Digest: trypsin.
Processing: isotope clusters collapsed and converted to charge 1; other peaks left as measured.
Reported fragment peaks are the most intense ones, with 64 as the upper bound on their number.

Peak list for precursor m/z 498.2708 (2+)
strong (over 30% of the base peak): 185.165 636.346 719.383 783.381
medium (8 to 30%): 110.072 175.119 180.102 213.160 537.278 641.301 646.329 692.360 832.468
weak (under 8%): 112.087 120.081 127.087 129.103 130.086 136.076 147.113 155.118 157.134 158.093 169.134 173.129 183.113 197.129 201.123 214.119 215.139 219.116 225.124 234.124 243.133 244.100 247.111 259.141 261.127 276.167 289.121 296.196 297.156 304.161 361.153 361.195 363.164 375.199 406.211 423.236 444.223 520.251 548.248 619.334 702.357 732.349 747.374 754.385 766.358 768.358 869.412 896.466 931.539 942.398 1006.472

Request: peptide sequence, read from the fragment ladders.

With a charge of 2+, the precursor at m/z 498.2708 amounts to 994.527 Da as a neutral molecule.

y ions read from the C-terminal end; the starting point is water plus a proton (19.018):
y1 175.119: +156.101 = R
y2 276.167: +101.048 = T
y3 423.236: +147.069 = F
y4 537.278: +114.042 = N
y5 636.346: +99.068 = V
y6 783.381: +147.035 = M(+15.99)
y7 896.466: +113.085 = L/I
The whole peptide (MH+) lies 99.07 above the last y ion, matching V

The spectrum is assigned to VIM(ox)VNFTR, calculated mass 994.527 Da. These steps cannot tell L from I.

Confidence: 99%
Fragment ions: 112.087 (immonium R-NH3); 120.081 (immonium F); 158.093 (y1-NH3); 175.119 (y1); 185.165 (a2); 213.160 (b2); 214.119 (VN internal); 219.116 (M(ox)V-CO internal); 247.111 (M(ox)V internal); 259.141 (y2-NH3); 261.127 (IM(ox) internal); 276.167 (y2); 296.196 (b3-CH4SO); 361.153 (M(ox)VN internal); 363.164 (NFT internal); 406.211 (y3-NH3); 423.236 (y3); 520.251 (y4-NH3); 537.278 (y4); 636.346 (y5); 719.383 (y6-CH4SO); 766.358 (y6-NH3); 783.381 (y6); 832.468 (y7-CH4SO); 896.466 (y7)